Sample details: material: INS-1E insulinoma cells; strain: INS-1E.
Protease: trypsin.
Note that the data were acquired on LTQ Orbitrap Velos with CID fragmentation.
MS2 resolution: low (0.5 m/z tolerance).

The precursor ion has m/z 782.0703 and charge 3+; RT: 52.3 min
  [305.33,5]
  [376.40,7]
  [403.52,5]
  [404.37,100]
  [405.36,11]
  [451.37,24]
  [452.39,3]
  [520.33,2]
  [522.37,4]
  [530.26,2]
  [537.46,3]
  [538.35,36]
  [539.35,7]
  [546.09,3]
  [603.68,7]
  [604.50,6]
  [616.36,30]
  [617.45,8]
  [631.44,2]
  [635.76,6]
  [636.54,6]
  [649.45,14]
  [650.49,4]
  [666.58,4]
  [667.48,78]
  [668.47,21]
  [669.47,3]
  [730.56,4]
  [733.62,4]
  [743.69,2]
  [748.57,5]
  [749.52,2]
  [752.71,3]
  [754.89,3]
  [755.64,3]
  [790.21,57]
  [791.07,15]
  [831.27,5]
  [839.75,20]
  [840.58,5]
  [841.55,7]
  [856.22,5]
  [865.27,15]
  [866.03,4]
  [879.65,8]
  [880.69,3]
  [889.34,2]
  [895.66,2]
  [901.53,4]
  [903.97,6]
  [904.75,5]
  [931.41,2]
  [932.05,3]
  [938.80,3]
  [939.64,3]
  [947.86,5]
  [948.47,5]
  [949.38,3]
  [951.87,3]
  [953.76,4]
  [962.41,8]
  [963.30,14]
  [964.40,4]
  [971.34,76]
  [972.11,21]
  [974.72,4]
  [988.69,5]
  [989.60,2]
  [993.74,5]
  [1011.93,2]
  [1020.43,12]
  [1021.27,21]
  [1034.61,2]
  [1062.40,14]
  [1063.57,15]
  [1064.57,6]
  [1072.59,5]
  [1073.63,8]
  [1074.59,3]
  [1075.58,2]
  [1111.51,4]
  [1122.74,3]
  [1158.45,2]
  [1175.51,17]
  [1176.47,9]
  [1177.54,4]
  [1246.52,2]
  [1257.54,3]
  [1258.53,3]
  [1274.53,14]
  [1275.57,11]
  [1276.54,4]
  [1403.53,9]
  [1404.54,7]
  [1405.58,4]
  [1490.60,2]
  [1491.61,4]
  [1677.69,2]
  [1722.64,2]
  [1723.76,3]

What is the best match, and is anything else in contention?
* (+304.21)-VPDPQM(+15.99)SM(+15.99)ENLVESK(+304.21) 99%

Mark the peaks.
a1 (376.40), b1 (404.37), b1 13C (405.36), y1 (451.37), y1 13C (452.39), y2 (538.35), y2 13C (539.35), b3 (616.36), b3 13C (617.45), y3-H2O (649.45), y3 (667.48), y3 13C (668.47), y4-H2O (748.57), b11++ (790.21), b12++ (839.75), b5 (841.55), y12++ (865.27), y5 (879.65), y5 13C (880.69), b13++ (903.97), y14-NH3++ or y14-H2O++ (962.41), y14++ (971.34), b6 (988.69), b6 13C (989.60), y6 (993.74), y7 (1122.74)

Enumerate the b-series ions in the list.
b1, b3, b5, b6, b11, b12 and b13.

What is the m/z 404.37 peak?
The annotation at m/z 404.37 is b1, which stands for the first residue (V), charge 1+.